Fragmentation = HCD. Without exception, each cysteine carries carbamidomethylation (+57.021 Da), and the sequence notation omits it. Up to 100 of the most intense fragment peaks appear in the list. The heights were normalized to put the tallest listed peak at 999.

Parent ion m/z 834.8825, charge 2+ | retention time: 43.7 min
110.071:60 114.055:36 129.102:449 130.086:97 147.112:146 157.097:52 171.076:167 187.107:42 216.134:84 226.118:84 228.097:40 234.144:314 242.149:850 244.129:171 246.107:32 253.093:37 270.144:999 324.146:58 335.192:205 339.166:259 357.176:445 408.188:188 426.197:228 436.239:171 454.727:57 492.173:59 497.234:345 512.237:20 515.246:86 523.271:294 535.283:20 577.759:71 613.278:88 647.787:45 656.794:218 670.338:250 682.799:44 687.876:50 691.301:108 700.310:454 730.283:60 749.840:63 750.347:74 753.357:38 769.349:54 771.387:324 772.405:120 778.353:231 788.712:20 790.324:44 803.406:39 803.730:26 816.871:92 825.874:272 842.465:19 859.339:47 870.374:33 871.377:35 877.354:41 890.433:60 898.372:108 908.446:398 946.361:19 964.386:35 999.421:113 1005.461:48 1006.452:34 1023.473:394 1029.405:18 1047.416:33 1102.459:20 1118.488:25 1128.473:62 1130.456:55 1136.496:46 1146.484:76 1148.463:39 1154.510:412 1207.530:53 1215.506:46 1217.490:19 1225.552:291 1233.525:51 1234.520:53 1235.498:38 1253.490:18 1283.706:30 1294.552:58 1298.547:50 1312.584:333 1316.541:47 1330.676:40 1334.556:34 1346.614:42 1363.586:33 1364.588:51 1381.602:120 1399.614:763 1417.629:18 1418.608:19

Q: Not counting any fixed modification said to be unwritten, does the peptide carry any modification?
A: Yes. Mods: acetylation on the N-terminus.

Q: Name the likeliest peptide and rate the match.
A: (ac)-AGVSSAMDHTFSTTSK - high

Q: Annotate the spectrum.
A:
- imm H, 110.071
- b1, 114.055
- y1-H2O, 129.102
- y1-NH3, 130.086
- y1, 147.112
- internal GV, 157.097
- b2, 171.076
- internal VS, 187.107
- y2-H2O, 216.134
- internal GVS-H2O, 226.118
- internal SSA-H2O, 228.097
- y2, 234.144
- a3, 242.149
- internal GVS, 244.129
- internal SSA, 246.107
- internal DH, 253.093
- b3, 270.144
- y3, 335.192
- b4-H2O, 339.166
- b4, 357.176
- b5-H2O, 426.197
- y4, 436.239
- y8²⁺, 454.727
- b6-H2O, 497.234
- y9²⁺, 512.237
- b6, 515.246
- y5, 523.271
- y10²⁺, 577.759
- y11²⁺, 613.278
- y12-H2O²⁺, 647.787
- y12²⁺, 656.794
- y6, 670.338
- y13-H2O²⁺, 691.301
- y13²⁺, 700.310
- y14²⁺, 749.840
- y14²⁺ iso1, 750.347
- y15-H2O²⁺, 769.349
- y7, 771.387
- y15²⁺, 778.353
- p-H2O²⁺, 825.874
- a9, 870.374
- a9 iso1, 871.377
- y8-H2O, 890.433
- b9, 898.372
- y8, 908.446
- b10, 999.421
- y9-H2O, 1005.461
- y9-NH3, 1006.452
- y9, 1023.473
- a11, 1118.488
- b11-H2O, 1128.473
- y10-H2O, 1136.496
- b11, 1146.484
- y10, 1154.510
- y11-H2O, 1207.530
- b12-H2O, 1215.506
- y11, 1225.552
- b12, 1233.525
- b12 iso1, 1234.520
- y12, 1312.584
- b13, 1334.556
- y13-H2O, 1381.602
- y13, 1399.614

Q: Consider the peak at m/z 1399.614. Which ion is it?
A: The ion y13 accounts for m/z 1399.614: the last 13 residues (SSAMDHTFSTTSK), charge 1+.